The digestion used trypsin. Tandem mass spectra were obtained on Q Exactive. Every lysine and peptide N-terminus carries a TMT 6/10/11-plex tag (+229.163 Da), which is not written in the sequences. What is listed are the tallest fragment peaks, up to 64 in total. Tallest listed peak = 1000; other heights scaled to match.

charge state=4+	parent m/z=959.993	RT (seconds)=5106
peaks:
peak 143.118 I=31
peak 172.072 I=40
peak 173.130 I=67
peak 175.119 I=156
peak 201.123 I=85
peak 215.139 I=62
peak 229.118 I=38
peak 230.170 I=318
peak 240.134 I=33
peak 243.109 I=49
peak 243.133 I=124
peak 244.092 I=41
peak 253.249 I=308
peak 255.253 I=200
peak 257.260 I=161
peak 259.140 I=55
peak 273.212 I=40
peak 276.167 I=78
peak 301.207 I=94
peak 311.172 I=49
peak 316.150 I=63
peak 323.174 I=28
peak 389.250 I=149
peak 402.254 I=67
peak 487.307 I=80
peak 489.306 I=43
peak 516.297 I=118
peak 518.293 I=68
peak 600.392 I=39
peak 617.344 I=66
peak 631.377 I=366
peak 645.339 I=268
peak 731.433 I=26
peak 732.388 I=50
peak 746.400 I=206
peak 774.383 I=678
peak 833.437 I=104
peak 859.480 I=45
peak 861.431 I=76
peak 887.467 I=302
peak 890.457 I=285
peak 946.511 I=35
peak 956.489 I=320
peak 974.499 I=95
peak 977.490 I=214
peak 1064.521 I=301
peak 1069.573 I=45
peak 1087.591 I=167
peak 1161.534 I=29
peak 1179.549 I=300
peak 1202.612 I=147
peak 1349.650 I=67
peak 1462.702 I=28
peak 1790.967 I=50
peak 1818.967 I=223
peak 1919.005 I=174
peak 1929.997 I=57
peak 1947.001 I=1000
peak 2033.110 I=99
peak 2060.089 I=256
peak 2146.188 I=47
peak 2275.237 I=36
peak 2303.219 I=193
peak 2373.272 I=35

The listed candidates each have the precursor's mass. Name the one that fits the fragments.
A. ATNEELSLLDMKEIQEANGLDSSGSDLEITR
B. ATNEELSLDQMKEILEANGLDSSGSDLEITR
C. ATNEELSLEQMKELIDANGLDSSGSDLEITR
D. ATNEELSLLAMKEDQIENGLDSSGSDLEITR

Option B.

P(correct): 0.99
Explained peaks: 774.383 b(5); 631.377 y(5); 956.489 b(7)-H2O; 230.170 tag ion; 887.467 b(6); 1064.521 y(10); 1179.549 y(11); 890.457 y(8); 645.339 b(4); 1818.967 b(12); 977.490 y(9); 746.400 y(6); 2303.219 b(16); 1087.591 b(8); 175.119 y(1); 389.250 y(3); 1202.612 b(9); 243.133 int(EL); 516.297 b(3); 833.437 y(7); 974.499 b(7); 301.207 b(1); 201.123 int(LS); 487.307 int(KE); 276.167 y(2); 518.293 y(4); 402.254 b(2); 173.130 int(LS-CO); 1349.650 y(13); 617.344 a(4); 316.150 int(SLD); 215.139 int(IT); 1929.997 b(13)-H2O; 259.140 y(2)-NH3; 732.388 int(DQMK); 1790.967 a(12); 243.109 int(ANG); 1069.573 b(8)-H2O; 489.306 int(MK); 244.092 int(NE); 273.212 a(1); 172.072 int(NG); 600.392 int(KEI); 229.118 int(LD); 2275.237 a(16); 1161.534 y(11)-H2O; 731.433 int(MKEI)